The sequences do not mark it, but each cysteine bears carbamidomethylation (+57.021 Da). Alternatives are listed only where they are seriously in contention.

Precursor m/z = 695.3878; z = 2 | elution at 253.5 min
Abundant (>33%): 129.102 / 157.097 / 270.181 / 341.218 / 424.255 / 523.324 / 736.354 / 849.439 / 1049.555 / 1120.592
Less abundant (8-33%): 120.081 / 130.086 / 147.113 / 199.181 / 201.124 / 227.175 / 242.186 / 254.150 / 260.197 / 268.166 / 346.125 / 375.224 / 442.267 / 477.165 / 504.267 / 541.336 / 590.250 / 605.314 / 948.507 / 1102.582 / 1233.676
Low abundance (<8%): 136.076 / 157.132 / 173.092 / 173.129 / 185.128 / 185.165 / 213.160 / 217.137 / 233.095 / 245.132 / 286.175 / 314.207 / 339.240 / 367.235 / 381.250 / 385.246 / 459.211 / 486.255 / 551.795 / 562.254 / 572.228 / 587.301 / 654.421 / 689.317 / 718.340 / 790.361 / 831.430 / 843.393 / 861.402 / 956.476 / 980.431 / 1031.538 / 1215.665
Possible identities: {"(carb)-IIATVLMTEDIK": "99%"}
Calculated mass: 1388.7585 Da; Intensity explained: 91%; Protein: Eukaryotic translation initiation factor 4 gamma 1 (EIF4G1, Q04637); Species: Homo sapiens; Order not shown by the fragments: none
Peak identities:
147.113,y1+
260.197,y2+
375.224,y3+
504.267,y4+
605.314,y5+
736.354,y6+
849.439,y7+
948.507,y8+
1049.555,y9+
1120.592,y10+
1233.676,y11+
157.097,b1+
270.181,b2+
341.218,b3+
442.267,b4+
541.336,b5+
654.421,b6+
130.086,y1-NH3+
486.255,y4-H2O+
587.301,y5-H2O+
718.340,y6-H2O+
831.430,y7-H2O+
1031.538,y9-H2O+
1102.582,y10-H2O+
551.795,y10-H2O++
1215.665,y11-H2O+
424.255,b4-H2O+
523.324,b5-H2O+
129.102,a1+
242.186,a2+
157.132,int(IA-CO)
173.092,int(AT)
173.129,int(TV-CO)
185.128,int(IA)
185.165,int(VL-CO)
201.124,int(TV)
213.160,int(VL)
217.137,int(LM-CO)
233.095,int(MT)
245.132,int(LM)
268.166,int(IAT-H2O)
286.175,int(IAT)
314.207,int(TVL)
346.125,int(TED)
385.246,int(IATV)
459.211,int(TEDI)
477.165,int(MTED)

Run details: Sample source (organism): Homo sapiens. Conditions of this sample: material: cell line; strain: SNU119. Proteolysis: trypsin. Fragmentation was done with HCD.